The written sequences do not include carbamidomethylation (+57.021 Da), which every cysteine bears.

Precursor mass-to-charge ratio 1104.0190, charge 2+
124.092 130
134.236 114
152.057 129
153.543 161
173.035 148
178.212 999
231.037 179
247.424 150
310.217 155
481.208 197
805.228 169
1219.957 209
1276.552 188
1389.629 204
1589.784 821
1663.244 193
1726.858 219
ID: EDVHHSIIGDLQNESEQTR
Chance of being right: 60%
Other candidates: another sequence or form, 40%
Neutral mass: 2206.023 Da
Peak annotations: {"y14": 1589.784, "y15": 1726.858, "b4": 481.208, "y11": 1276.552}

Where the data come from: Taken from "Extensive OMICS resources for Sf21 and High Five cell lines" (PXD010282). Species in the dataset: Spodoptera frugiperda and Trichoplusia ni. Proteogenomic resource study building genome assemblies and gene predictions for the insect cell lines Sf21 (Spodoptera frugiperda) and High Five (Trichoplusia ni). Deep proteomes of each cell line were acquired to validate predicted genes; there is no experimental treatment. Sample conditions: strain: High Five; material: cells; extract: tryptic peptides, high pH reversed-phase prefractionated; method: MaxQuant Andromeda peak list, HCD FTMS. Digestion was done with trypsin. Charge deconvolution was applied to those fragments whose charge was readable.